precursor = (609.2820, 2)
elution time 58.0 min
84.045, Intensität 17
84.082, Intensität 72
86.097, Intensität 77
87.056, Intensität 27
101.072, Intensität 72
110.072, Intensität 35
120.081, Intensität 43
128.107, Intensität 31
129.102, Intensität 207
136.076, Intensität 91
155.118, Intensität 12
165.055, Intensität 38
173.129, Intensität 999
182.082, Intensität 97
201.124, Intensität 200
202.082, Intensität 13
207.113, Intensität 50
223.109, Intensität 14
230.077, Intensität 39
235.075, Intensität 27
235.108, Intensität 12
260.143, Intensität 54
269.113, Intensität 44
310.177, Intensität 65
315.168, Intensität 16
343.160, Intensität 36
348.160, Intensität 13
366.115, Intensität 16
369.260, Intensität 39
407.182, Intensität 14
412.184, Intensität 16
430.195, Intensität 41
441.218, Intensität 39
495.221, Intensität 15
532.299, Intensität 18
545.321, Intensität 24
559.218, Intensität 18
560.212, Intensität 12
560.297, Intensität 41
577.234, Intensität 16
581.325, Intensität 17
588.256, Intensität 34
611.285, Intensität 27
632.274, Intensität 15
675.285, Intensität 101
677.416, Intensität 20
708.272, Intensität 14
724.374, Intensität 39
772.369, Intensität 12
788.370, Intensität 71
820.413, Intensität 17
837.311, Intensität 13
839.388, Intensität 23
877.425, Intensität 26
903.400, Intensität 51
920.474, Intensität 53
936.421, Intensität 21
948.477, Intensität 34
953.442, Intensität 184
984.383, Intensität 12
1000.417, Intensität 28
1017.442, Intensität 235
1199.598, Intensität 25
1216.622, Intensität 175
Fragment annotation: 182.082 y1 +Y; 310.177 y2 +K; 441.218 y3 +M; 588.256 y4 +M[Oxidation]; 675.285 y5 +S; 788.370 y6 +L; 903.400 y7 +D; 1017.442 y8 +N; 201.124 b2 +TV; 315.168 b3 +N; 430.195 b4 +D; 611.285 y5-CH4SO; 724.374 y6-CH4SO; 953.442 y8-CH4SO; 1000.417 y8-NH3; 412.184 b4-H2O; 173.129 a2; 202.082 ND-CO internal; 230.077 ND internal; 235.075 SM[Oxidation] internal; 260.143 MK internal; 343.160 NDL internal; 348.160 LSM[Oxidation] internal; 366.115 SM[Oxidation]M internal; 407.182 M[Oxidation]MK internal; 84.082 imm(K-NH3); 86.097 imm(L/I); 87.056 imm(N); 136.076 imm(Y)
Call: TVNDLSM[Oxidation]MKY
Confidence: 95%
PTMs: oxidation on M7
Calculated mass: 1216.5468 Da
Protein: Carnosine N-methyltransferase (CARNMT1, Q8N4J0)
Residues: 387-396
Organism: Homo sapiens
Observed mass: 1216.549 Da

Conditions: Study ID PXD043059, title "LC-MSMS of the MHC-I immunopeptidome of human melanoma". Taxon: Homo sapiens. Sample conditions: extract: MHC class I immunoprecipitated peptides. Enzyme: none (no digestion step). The mass spectrometer was orbitrap.